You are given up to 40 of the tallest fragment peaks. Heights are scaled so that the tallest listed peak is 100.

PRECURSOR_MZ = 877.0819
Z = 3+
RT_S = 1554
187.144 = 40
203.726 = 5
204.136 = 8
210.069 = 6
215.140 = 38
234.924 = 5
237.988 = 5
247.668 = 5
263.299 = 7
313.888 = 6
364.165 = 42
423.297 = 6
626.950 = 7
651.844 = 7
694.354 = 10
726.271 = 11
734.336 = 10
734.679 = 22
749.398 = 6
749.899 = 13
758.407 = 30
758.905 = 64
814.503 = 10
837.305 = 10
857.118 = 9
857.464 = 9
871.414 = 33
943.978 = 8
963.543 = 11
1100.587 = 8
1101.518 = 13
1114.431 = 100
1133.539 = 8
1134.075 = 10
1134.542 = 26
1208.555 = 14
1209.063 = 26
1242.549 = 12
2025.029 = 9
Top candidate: TLVDHQRIHTGEKPYQC(cam)SDC(cam)GK
Estimated confidence: 90%
Other contenders: none found
Precursor error: +2.5 ppm
Cleavages seen: 7 of 21
Source protein: Zinc finger protein 445 (ZNF445, P59923)
Position in protein: 695-716
Taxon: Homo sapiens
Annotation:
mz,ion
187.14,a2
204.14,y2
215.14,b2
364.17,y3
694.35,b6
749.40,b13-H2O 2+
749.90,b13-NH3 2+
758.41,b13 2+
871.41,precursor-NH3 3+
943.98,b16-NH3 2+
963.54,b8
1100.59,b9
1114.43,y9
1133.54,b19 2+

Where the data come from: Sample origin: Homo sapiens. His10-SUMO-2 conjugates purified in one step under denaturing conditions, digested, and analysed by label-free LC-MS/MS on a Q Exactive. Conditions of this sample: strain: U2OS; treatment: untreated; time: 0 h; extract: His10-SUMO-2 conjugate purification (denaturing). For digestion, trypsin was used. Spectra were acquired by HCD fragmentation.